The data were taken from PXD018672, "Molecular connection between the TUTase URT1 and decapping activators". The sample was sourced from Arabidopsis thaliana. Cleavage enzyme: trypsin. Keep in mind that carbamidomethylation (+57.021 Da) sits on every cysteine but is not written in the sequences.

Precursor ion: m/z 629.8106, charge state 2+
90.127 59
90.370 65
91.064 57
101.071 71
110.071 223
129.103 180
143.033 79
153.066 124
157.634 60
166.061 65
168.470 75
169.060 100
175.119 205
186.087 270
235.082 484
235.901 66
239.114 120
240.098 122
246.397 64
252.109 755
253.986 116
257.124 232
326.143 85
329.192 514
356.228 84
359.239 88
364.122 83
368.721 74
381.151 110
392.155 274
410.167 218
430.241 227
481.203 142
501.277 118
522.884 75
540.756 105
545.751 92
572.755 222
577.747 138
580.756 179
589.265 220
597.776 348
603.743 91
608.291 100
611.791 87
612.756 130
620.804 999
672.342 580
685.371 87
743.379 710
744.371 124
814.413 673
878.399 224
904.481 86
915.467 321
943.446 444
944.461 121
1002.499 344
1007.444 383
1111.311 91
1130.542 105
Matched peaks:
175.12,y1 +R
329.19,y3 +PG
430.24,y4 +T
501.28,y5 +A
672.34,y7 +GN
743.38,y8 +A
814.41,y9 +A
915.47,y10 +T
1002.50,y11 +S
186.09,b2 +QG
257.12,b3 +A
169.06,b2-NH3
239.11,b3-H2O
240.10,b3-NH3
326.14,b4-H2O
101.07,a1
620.80,precursor-H2O++
Proposed peptides:
#1 QGASTAAGNATPGR	99%
Matched intensity: 45%
Cleavages seen: 10 of 13
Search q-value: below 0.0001
Observed mass: 1257.607 Da
Order taken from the database: Q1-G2, G8-N9, P12-G13